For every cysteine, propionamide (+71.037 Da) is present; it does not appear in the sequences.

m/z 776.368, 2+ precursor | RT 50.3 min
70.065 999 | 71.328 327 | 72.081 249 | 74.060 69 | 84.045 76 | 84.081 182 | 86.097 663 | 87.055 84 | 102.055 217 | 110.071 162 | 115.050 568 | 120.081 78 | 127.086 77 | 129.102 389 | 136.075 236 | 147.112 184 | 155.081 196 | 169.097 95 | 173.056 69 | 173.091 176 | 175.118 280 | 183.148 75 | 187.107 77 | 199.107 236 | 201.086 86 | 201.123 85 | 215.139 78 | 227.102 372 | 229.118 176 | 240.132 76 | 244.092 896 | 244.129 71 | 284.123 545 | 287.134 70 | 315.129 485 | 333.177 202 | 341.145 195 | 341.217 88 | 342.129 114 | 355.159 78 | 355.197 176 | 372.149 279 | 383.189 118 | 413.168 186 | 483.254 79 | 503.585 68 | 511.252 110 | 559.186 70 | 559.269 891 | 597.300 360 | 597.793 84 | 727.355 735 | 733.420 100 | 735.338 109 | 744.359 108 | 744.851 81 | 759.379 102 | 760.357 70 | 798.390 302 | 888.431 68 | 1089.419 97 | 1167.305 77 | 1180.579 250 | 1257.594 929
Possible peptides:
- (+43.01)-AEAGPEGVAPAPEGEK - 0.90
PTMs: carbamylation on the N-terminus
Chemical formula: C65H102N18O26
Intensity explained: 64%
Cleavages seen: 9 of 15
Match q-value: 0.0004
Species: Homo sapiens
Residues whose order the peaks leave open: P5-V8, P10-A11, P12-E13, G14-E15
Assigned peaks: imm. P = 70.065; b2 = 244.092; y5 = 559.269; y7 = 727.355; b1 = 115.050; internal GPE = 284.123; b3 = 315.129; y1-H2O = 129.102; internal PE = 227.102; y8 = 798.390; b4 = 372.149; y12 = 1180.579; imm. V = 72.081; internal PE-CO = 199.107; imm. E = 102.055; y3 = 333.177; internal GP = 155.081; internal GPEG = 341.145; internal PEGE = 413.168; y1 = 147.112; imm. K-NH3 = 84.081; internal EA-CO = 173.091; internal PEGV = 383.189; internal AP = 169.097; internal EA = 201.086; a1 = 87.055; internal EAGP = 355.159; internal GP-CO = 127.086; internal APA = 240.132; imm. E-H2O = 84.045; a3 = 287.134

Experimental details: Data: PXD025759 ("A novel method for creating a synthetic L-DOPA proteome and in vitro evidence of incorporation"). Derived from Homo sapiens. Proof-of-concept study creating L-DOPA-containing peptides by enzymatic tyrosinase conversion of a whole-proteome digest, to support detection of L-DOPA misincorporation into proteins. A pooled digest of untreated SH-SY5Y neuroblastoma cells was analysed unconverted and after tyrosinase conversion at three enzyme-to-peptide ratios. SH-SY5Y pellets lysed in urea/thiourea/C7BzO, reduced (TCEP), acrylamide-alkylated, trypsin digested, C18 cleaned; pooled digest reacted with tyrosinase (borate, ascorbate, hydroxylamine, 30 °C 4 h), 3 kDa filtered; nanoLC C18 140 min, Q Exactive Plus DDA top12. Sample conditions: strain: SH-SY5Y; material: cell lysate tryptic digest (pooled, untreated cells); treatment: tyrosinase conversion; dose: tyrosinase:peptide 1:1. Digestion was done with trypsin.